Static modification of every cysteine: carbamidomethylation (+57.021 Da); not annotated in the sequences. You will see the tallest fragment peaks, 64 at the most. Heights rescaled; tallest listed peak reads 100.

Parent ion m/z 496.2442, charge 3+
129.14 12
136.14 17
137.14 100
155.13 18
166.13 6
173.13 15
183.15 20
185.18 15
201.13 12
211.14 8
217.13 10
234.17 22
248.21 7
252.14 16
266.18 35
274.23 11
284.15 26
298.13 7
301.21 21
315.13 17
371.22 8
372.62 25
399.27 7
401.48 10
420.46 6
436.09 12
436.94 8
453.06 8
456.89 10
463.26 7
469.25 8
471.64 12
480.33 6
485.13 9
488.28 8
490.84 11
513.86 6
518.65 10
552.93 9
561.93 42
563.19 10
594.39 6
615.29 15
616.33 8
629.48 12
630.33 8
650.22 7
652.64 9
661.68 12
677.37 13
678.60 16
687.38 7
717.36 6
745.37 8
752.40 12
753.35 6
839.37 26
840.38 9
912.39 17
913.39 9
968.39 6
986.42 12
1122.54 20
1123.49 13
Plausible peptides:
1) IDK(+8)PLCHSEDEK(+8) [0.99]
Modified residues: a heavy SILAC label on K3 and a heavy SILAC label on K12; Precursor error: +0.2 ppm; Backbone bonds with an ion: 10 of 11; Protein match: Stromal interaction molecule 1 (STIM1, Q13586); Protein's organism: Homo sapiens; Observed mass: 1485.711 Da; Order not shown by the fragments: P4-L5
Fragment matches:
- 155.13: y1
- 284.15: y2
- 399.27: y3
- 615.29: y5
- 752.40: y6
- 912.39: y7
- 456.89: y7++
- 1122.54: y9
- 561.93: y9++
- 420.46: y10+++
- 687.38: y11++
- 183.15: b3++
- 480.33: b8++
- 137.14: y1-H2O
- 266.18: y2-H2O
- 552.93: y9-H2O++
- 211.14: b2-H2O
- 717.36: b6-H2O
- 201.13: a2
- 616.33: y5 iso1
- 753.35: y6 iso1
- 913.39: y7 iso1
- 1123.49: y9 iso1

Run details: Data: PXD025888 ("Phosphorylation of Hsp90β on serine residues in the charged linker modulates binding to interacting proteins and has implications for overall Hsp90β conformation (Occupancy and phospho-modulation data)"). Species: Homo sapiens. Analysis was carried out on Orbitrap Fusion. Fragments were measured at unit resolution, so match them within 0.5 m/z.